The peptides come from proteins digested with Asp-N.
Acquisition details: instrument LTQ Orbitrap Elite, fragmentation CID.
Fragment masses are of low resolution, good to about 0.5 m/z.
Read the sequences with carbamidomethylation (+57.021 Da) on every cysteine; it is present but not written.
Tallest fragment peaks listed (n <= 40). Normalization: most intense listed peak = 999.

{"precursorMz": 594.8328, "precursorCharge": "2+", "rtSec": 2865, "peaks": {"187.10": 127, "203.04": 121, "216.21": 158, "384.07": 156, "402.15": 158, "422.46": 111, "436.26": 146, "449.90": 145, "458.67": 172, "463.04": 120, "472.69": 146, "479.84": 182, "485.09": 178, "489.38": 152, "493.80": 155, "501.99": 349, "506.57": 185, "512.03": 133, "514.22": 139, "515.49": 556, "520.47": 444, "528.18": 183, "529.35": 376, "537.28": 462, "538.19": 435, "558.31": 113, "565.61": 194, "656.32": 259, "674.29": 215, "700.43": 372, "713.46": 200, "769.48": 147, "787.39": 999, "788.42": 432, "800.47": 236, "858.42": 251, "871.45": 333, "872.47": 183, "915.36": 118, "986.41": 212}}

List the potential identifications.
DASKSGKIAGAAI (99%)

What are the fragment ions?
- b2, 187.10
- y2, 203.04
- b4-H2O, 384.07
- b4 or y5, 402.15
- y11 2+, 501.99
- y6, 515.49
- b6-H2O, 528.18
- b12 2+, 529.35
- y12 2+, 537.28
- b7-H2O, 656.32
- b7, 674.29
- y8, 700.43
- y9-H2O or b8-H2O, 769.48
- y9, 787.39
- y9 M+1, 788.42
- b9, 858.42
- b10, 915.36
- b11, 986.41

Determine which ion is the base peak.
It is y9 at m/z 787.39: the last 9 residues (SGKIAGAAI), charge 1+.